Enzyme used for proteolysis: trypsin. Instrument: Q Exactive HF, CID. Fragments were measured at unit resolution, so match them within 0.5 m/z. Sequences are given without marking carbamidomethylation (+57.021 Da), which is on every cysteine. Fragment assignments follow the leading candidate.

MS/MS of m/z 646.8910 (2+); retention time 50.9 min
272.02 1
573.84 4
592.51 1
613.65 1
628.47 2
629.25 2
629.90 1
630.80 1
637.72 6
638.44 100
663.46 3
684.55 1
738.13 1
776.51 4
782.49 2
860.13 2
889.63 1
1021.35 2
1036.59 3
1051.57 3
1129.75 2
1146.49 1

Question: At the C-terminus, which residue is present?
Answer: That is lysine (K).

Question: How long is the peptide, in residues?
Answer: A total of 11 residues.

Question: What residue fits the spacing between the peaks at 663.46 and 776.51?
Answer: It works out to 113.05, which fits leucine or isoleucine (L/I) (residue mass 113.08).

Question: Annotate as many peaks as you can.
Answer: 663.46 y6 | 776.51 y7 | 1036.59 y9 | 1129.75 b10-NH3

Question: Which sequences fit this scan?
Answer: QKFLLAFQAVK, probability 0.99